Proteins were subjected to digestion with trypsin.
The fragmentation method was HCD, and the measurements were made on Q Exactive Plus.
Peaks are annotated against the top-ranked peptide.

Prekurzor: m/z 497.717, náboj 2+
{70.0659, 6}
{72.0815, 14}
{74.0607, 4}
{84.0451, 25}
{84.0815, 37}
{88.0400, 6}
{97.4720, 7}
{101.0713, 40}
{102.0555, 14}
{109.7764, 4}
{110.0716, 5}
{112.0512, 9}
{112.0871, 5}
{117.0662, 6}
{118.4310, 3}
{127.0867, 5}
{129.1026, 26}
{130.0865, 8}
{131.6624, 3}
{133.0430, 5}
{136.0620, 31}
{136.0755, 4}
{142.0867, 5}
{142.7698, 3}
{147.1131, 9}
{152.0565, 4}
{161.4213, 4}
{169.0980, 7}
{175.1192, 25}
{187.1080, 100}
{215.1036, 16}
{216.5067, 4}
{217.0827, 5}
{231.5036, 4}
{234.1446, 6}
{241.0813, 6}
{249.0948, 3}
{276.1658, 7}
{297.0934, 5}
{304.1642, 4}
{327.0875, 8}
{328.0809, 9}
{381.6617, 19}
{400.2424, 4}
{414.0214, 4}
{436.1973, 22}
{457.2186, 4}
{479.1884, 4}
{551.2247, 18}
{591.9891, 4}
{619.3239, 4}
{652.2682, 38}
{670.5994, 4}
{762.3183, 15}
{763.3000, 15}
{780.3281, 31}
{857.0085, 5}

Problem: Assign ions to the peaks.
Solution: 175.1192 [y1], 276.1658 [y2], 436.1973 [y3], 551.2247 [y4], 652.2682 [y5], 780.3281 [y6], 215.1036 [b2], 762.3183 [y6-H2O], 763.3000 [y6-NH3], 381.6617 [y6-H2O 2+], 88.0400 [a1], 187.1080 [a2], 217.0827 [int(TD)], 72.0815 [imm V], 74.0607 [imm T], 84.0451 [imm Q-NH3], 101.0713 [imm Q], 112.0871 [imm R-NH3], 133.0430 [imm C(cam)]

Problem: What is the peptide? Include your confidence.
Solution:
#1 DVQTDC(cam)TR	0.99

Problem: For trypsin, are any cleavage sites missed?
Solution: Count: 0.